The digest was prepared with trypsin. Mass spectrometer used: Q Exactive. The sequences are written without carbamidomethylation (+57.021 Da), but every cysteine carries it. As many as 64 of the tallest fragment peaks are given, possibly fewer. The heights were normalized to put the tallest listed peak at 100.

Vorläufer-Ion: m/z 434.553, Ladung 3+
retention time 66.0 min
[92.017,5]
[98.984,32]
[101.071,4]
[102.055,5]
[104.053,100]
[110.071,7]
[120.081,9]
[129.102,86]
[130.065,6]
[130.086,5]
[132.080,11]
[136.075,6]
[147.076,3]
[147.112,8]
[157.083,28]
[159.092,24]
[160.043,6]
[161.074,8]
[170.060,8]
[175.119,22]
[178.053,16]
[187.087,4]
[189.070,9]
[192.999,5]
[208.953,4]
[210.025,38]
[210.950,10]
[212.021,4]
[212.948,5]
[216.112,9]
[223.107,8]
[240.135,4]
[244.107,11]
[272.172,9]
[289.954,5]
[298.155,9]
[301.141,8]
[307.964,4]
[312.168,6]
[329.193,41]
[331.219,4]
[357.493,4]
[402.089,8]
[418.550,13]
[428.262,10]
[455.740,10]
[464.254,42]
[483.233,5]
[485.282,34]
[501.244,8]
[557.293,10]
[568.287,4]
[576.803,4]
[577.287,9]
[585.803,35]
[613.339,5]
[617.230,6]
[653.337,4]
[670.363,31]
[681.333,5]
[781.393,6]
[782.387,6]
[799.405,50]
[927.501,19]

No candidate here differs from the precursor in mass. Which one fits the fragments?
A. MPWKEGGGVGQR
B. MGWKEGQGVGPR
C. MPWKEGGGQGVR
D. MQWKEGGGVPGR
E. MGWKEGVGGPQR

B. b and y ions matched in the spectrum: 2 for A, 13 for B, 2 for C, 5 for D and 9 for E.

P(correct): 0.99
Peak assignments: 104.053 -> Imm-M, 799.405 -> y8+, 464.254 -> y9++, 329.193 -> y3+, 585.803 -> y11++, 485.282 -> y5+, 670.363 -> y7+, 159.092 -> Imm-W, 175.119 -> y1+, 927.501 -> y9+, 244.107 -> int(GW), 428.262 -> y4+, 557.293 -> y10++, 455.740 -> y9-NH3++, 216.112 -> int(GW-CO), 189.070 -> b2+, 272.172 -> y2+, 577.287 -> y11-NH3++, 501.244 -> int(GWKE), 161.074 -> a2+, 312.168 -> y3-NH3+, 781.393 -> y8-H2O+, 613.339 -> y6+, 102.055 -> Imm-E, 653.337 -> y7-NH3+, 101.071 -> Imm-Q, 576.803 -> y11-H2O++